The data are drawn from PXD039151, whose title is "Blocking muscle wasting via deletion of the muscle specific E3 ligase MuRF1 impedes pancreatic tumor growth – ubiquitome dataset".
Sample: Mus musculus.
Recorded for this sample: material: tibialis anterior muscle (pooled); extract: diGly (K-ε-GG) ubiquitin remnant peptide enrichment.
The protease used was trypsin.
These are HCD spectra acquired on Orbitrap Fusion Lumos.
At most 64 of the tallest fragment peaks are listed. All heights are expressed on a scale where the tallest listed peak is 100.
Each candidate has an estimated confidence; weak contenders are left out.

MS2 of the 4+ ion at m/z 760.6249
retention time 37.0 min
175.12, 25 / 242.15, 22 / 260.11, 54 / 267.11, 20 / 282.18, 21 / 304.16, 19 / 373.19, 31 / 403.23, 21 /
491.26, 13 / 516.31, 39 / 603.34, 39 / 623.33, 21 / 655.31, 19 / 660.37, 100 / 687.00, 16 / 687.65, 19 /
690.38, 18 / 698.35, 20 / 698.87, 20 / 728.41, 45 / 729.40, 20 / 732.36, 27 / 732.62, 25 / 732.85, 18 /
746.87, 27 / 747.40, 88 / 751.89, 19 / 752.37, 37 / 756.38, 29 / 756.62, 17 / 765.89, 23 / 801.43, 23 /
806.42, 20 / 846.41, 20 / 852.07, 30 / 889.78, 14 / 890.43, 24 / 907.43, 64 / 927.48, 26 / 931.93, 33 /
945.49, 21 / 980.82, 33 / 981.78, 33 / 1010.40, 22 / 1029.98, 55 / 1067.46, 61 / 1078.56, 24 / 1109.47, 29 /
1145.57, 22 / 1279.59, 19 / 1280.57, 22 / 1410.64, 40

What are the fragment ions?
175.12 -> y1+ | 304.16 -> y2+ | 403.23 -> y3+ | 516.31 -> y4+ | 603.34 -> y5+ | 660.37 -> y6+ | 747.40 -> y7+ | 907.43 -> y8+ | 1067.46 -> y9+ | 655.31 -> y10++ | 1410.64 -> y11+ | 931.93 -> y15++ | 1029.98 -> y17++ | 687.00 -> y17+++ | 852.07 -> y21+++ | 889.78 -> y22+++ | 927.48 -> y23+++ | 980.82 -> y24+++ | 260.11 -> b2+ | 373.19 -> b3+ | 623.33 -> b5+ | 752.37 -> b6+ | 491.26 -> b8++ | 1078.56 -> b9+ | 765.89 -> b13++ | 806.42 -> b14-H2O++ | 756.38 -> precursor-NH3++++ | 267.11 -> int. HE

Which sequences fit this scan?
VC[+57.0215]LLHEKTPVSEHVTK[+114.0429]C[+57.0215]C[+57.0215]SGSLVER - 99%

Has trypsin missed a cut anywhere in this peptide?
The peptide has 1, after K7.